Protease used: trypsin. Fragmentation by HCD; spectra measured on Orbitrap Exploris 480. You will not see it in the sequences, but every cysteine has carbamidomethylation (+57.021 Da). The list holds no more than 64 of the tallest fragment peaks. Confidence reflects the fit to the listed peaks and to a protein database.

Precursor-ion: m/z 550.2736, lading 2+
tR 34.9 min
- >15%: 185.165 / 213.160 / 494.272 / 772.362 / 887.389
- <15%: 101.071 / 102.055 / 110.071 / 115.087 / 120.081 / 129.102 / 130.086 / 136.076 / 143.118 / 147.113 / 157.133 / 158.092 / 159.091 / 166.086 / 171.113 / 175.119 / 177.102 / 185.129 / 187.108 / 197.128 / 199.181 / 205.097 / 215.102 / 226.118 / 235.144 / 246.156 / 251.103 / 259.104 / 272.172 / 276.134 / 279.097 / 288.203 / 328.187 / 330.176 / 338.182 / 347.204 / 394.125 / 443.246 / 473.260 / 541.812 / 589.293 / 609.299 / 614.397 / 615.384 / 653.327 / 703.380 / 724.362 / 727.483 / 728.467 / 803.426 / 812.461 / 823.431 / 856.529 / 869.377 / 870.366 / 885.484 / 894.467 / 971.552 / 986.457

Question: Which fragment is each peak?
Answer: immonium F = 120.08, immonium Y = 136.08, y(1)-NH3 = 158.09, y(1) = 175.12, a(2) = 185.17, int VD-CO = 187.11, b(2) = 213.16, int VD = 215.10, y(2) = 246.16, int DY-CO = 251.10, int DY = 279.10, b(3) = 328.19, y(3)-NH3 = 330.18, y(3) = 347.20, int DYD = 394.13, y(4) = 494.27, y(5) = 609.30, y(6) = 772.36, y(7)-H2O = 869.38, y(7)-NH3 = 870.37, y(7) = 887.39, y(8) = 986.46

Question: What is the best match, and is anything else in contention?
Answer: LVDYDFTAR
Estimated confidence: 0.99
Other possibilities: none